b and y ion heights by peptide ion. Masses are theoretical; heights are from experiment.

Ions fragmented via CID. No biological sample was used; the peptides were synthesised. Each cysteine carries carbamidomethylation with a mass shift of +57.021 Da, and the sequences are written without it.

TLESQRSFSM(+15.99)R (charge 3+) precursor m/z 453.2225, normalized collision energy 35
175.119[1] "y1"
215.139[10] "b2"
278.631[1] "y4^2"
322.147[1] "y5^2"
322.154[1] "y2"
344.182[2] "b3"
358.190[1] "b6^2"
400.198[1] "y6^2"
401.706[1] "b7^2"
409.186[1] "y3"
431.214[1] "b4"
464.227[1] "y7^2"
475.241[1] "b8^2"
507.743[14] "y8^2"
556.255[1] "y4"
559.272[1] "b5"
572.264[100] "y9^2"
592.274[1] "b10^2"
628.806[3] "y10^2"
643.287[1] "y5"
715.373[1] "b6"
799.388[1] "y6"
802.405[1] "b7"
927.447[1] "y7"

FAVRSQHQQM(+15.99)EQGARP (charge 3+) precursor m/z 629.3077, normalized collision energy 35
200.619[1] "y4^2"
219.113[4] "b2"
272.172[19] "y2"
281.161[1] "b5^2"
318.181[2] "b3"
329.169[5] "y6^2"
343.209[3] "y3"
345.190[3] "b6^2"
400.230[61] "y4"
413.720[29] "b7^2"
466.716[4] "y8^2"
474.282[15] "b4"
477.749[97] "b8^2"
528.289[68] "y5"
530.746[21] "y9^2"
541.778[100] "b9^2"
561.314[28] "b5"
599.275[91] "y10^2"
615.296[53] "b10^2"
657.331[23] "y6"
663.304[1] "y11^2"
679.817[25] "b11^2"
689.373[27] "b6"
706.820[18] "y12^2"
743.846[35] "b12^2"
772.357[11] "b13^2"
784.871[9] "y13^2"
804.367[40] "y7"
807.876[16] "b14^2"
826.432[99] "b7"
834.405[19] "y14^2"
932.425[27] "y8"
954.490[5] "b8"
1060.484[9] "y9"
1082.549[3] "b9"

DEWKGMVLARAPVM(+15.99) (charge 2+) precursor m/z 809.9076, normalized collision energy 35
245.077[1] "b2"
265.122[1] "y2"
362.174[9] "y3"
387.221[1] "y7^2"
431.156[10] "b3"
433.212[8] "y4"
480.236[1] "b8^2"
502.275[1] "y9^2"
559.251[2] "b4"
589.313[21] "y5"
593.805[1] "b10^2"
594.833[17] "y11^2"
616.273[5] "b5"
629.324[2] "b11^2"
660.350[38] "y6"
677.850[5] "b12^2"
687.873[47] "y12^2"
727.385[32] "b13^2"
747.313[13] "b6"
752.394[15] "y13^2"
773.434[51] "y7"
846.381[14] "b7"
872.502[35] "y8"
959.466[13] "b8"
1003.543[16] "y9"
1030.503[11] "b9"
1060.564[100] "y10"
1186.604[15] "b10"
1188.659[6] "y11"
1257.641[22] "b11"
1354.694[1] "b12"
1374.738[1] "y12"
1453.762[2] "b13"

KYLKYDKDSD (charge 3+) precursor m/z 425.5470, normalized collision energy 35
134.045[2] "y1"
203.128[1] "b3^2"
221.077[3] "y2"
267.176[1] "b4^2"
290.116[1] "y5^2"
292.166[1] "b2"
336.104[1] "y3"
348.708[2] "b5^2"
371.648[15] "y6^2"
405.250[3] "b3"
406.221[4] "b6^2"
435.696[4] "y7^2"
464.199[7] "y4"
470.269[1] "b7^2"
492.238[18] "y8^2"
527.782[3] "b8^2"
533.345[5] "b4"
571.298[6] "b9^2"
573.769[100] "y9^2"
579.226[15] "y5"
742.289[8] "y6"
811.435[1] "b6"
870.384[3] "y7"
983.468[1] "y8"

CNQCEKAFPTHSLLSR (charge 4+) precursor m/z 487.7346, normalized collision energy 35
175.119[10] "y1"
188.121[1] "y3^2"
238.142[1] "y6^3"
262.151[10] "y2"
275.081[12] "b2"
288.179[4] "y5^2"
304.175[7] "y8^3"
353.198[3] "y9^3"
356.709[33] "y6^2"
375.235[27] "y3"
403.139[13] "b3"
407.233[7] "y7^2"
419.575[13] "y11^3"
446.176[12] "b7^2"
455.759[100] "y8^2"
458.529[25] "b11^3"
462.589[26] "y12^3"
488.319[1] "y4"
519.710[18] "b8^2"
525.234[7] "b13^3"
529.293[37] "y9^2"
558.619[93] "y14^3"
563.170[9] "b4"
564.812[21] "y10^2"
568.237[39] "b9^2"
575.351[89] "y5"
596.633[50] "y15^3"
618.760[17] "b10^2"
628.859[8] "y11^2"
687.290[3] "b11^2"
692.213[10] "b5"
693.380[10] "y12^2"
712.410[13] "y6"
773.396[6] "y13^2"
787.348[2] "b13^2"
813.458[3] "y7"
820.308[4] "b6"
837.425[1] "y14^2"
887.406[1] "b15^2"
891.345[3] "b7"
894.446[1] "y15^2"
910.510[3] "y8"
1038.413[4] "b8"
1128.616[1] "y10"
1135.466[1] "b9"

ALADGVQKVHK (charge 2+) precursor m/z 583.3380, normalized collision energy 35
185.128[9] "b2"
256.166[7] "b3"
284.172[10] "y2"
320.200[1] "y5^2"
371.193[20] "b4"
383.240[6] "y3"
398.245[30] "y7^2"
428.214[5] "b5"
441.756[1] "b9^2"
455.759[45] "y8^2"
491.277[100] "y9^2"
510.285[35] "b10^2"
511.335[9] "y4"
527.282[5] "b6"
547.819[17] "y10^2"
639.394[8] "y5"
655.341[2] "b7"
738.462[9] "y6"
783.436[6] "b8"
795.484[45] "y7"
882.504[18] "b9"
910.510[15] "y8"
981.548[18] "y9"
1019.563[20] "b10"

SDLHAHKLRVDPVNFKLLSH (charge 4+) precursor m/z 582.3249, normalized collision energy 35
203.066[2] "b2"
221.107[1] "b6^3"
227.108[2] "b4^2"
235.142[3] "y4^2"
243.109[17] "y2"
248.818[1] "y6^3"
299.190[6] "y5^2"
301.500[1] "b8^3"
316.150[2] "b3"
331.156[1] "b6^2"
352.206[1] "y9^3"
353.533[1] "b9^3"
356.193[11] "y3"
372.724[16] "y6^2"
386.556[1] "b10^3"
390.549[4] "y10^3"
395.204[2] "b7^2"
423.571[4] "y11^3"
429.745[17] "y7^2"
451.746[12] "b8^2"
453.209[16] "b4"
457.249[19] "b12^3"
469.277[53] "y4"
475.605[8] "y12^3"
479.279[15] "y8^2"
490.272[11] "b13^3"
513.300[12] "y13^3"
524.246[18] "b5"
527.806[100] "y9^2"
555.998[15] "y14^3"
597.372[21] "y5"
601.684[27] "y15^3"
620.008[18] "b16^3"
634.854[7] "y11^2"
636.844[97] "b11^2"
657.702[18] "b17^3"
661.305[7] "b6"
685.370[29] "b12^2"
708.745[12] "y18^3"
724.408[15] "b19^3"
734.905[65] "b13^2"
744.440[19] "y6"
769.446[8] "y13^2"
789.400[6] "b7"
791.926[87] "b14^2"
833.494[10] "y14^2"
858.483[31] "y7"
865.460[73] "b15^2"
902.023[4] "y15^2"
902.484[7] "b8"
929.508[13] "b16^2"
937.542[4] "y16^2"
957.552[4] "y8"
1042.592[1] "b18^2"
1054.604[11] "y9"
1058.585[1] "b9"
1062.613[1] "y18^2"
1157.654[1] "b10"
1268.700[1] "y11"
1272.681[4] "b11"

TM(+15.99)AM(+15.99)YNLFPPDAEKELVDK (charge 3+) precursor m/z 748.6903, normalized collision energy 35
249.090[5] "b2"
262.140[3] "y2"
302.171[1] "y5^2"
320.127[2] "b3"
361.208[1] "y3"
366.219[1] "y6^2"
466.258[5] "y8^2"
467.163[3] "b4"
474.292[2] "y4"
572.298[6] "y10^2"
603.335[2] "y5"
620.825[100] "y11^2"
630.226[5] "b5"
694.359[23] "y12^2"
731.430[24] "y6"
807.922[9] "y14^2"
821.368[1] "b14^2"
857.353[17] "b7"
860.472[1] "y7"
889.454[20] "y15^2"
931.509[3] "y8"
942.431[4] "b16^2"
962.972[17] "y16^2"
991.966[1] "b17^2"
998.490[96] "y17^2"
1004.422[18] "b8"
1046.536[2] "y9"
1049.479[5] "b18^2"
1072.008[1] "y18^2"
1101.474[1] "b9"
1143.589[9] "y10"
1198.527[1] "b10"
1240.642[25] "y11"
1313.554[1] "b11"
1387.710[1] "y12"
1513.634[1] "b13"

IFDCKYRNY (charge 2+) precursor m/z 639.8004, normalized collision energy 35
182.081[2] "y1"
261.160[23] "b2"
296.124[7] "y2"
308.148[1] "y4^2"
332.660[2] "b5^2"
372.195[2] "y5^2"
376.187[14] "b3"
414.191[4] "b6^2"
452.211[100] "y6^2"
452.225[100] "y3"
492.242[69] "b7^2"
509.724[67] "y7^2"
536.217[17] "b4"
549.263[65] "b8^2"
583.258[72] "y8^2"
615.289[81] "y4"
664.312[9] "b5"
743.383[23] "y5"
827.376[9] "b6"
903.414[36] "y6"
983.477[13] "b7"
1018.441[47] "y7"
1097.520[3] "b8"
1165.510[6] "y8"

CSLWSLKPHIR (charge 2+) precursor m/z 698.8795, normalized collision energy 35
248.070[3] "b2"
288.203[3] "y2"
361.154[14] "b3"
382.250[1] "y6^2"
425.262[3] "y3"
438.226[1] "b7^2"
486.752[1] "b8^2"
522.315[100] "y4"
547.233[6] "b4"
555.282[1] "b9^2"
575.348[13] "y9^2"
618.864[5] "y10^2"
634.265[5] "b5"
650.410[27] "y5"
747.349[7] "b6"
763.494[13] "y6"
850.526[42] "y7"
875.444[4] "b7"
972.497[1] "b8"
1036.605[19] "y8"
1109.556[2] "b9"
1149.689[3] "y9"
1222.640[6] "b10"
1236.721[1] "y10"

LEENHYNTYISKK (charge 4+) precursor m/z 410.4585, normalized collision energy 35
138.108[1] "y2^2"
147.113[4] "y1"
159.113[1] "y4^3"
181.624[3] "y3^2"
213.467[2] "y5^3"
238.166[8] "y4^2"
243.134[27] "b2"
247.150[1] "y6^3"
275.208[3] "y2"
285.164[1] "y7^3"
312.143[4] "b5^2"
319.697[7] "y5^2"
362.240[60] "y3"
370.221[3] "y6^2"
372.177[15] "b3"
393.674[8] "b6^2"
423.219[9] "y10^3"
427.243[8] "y7^2"
450.696[16] "b7^2"
466.233[100] "y11^3"
475.324[82] "y4"
486.219[3] "b4"
501.220[37] "b8^2"
508.774[13] "y8^2"
509.248[90] "y12^3"
577.304[5] "y9^2"
582.751[9] "b9^2"
623.278[2] "b5"
634.325[2] "y10^2"
638.387[6] "y5"
639.293[2] "b10^2"
682.810[1] "b11^2"
739.435[1] "y6"
786.342[1] "b6"
853.478[1] "y7"
900.385[2] "b7"
1001.432[2] "b8"
1016.541[1] "y8"
1164.496[1] "b9"

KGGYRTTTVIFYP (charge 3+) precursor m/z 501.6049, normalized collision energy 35
186.124[1] "b2"
203.608[1] "b4^2"
243.145[1] "b3"
279.134[3] "y2"
332.182[1] "b6^2"
426.202[5] "y3"
433.230[1] "b8^2"
482.764[1] "b9^2"
539.286[2] "y4"
539.306[2] "b10^2"
549.303[1] "y9^2"
612.840[24] "b11^2"
630.835[1] "y10^2"
638.355[1] "y5"
659.346[1] "y11^2"
663.357[1] "b6"
694.372[100] "b12^2"
739.403[1] "y6"
764.405[1] "b7"
840.450[1] "y7"
865.453[1] "b8"
964.521[1] "b9"
1097.599[1] "y9"
1224.674[1] "b11"
1260.662[1] "y10"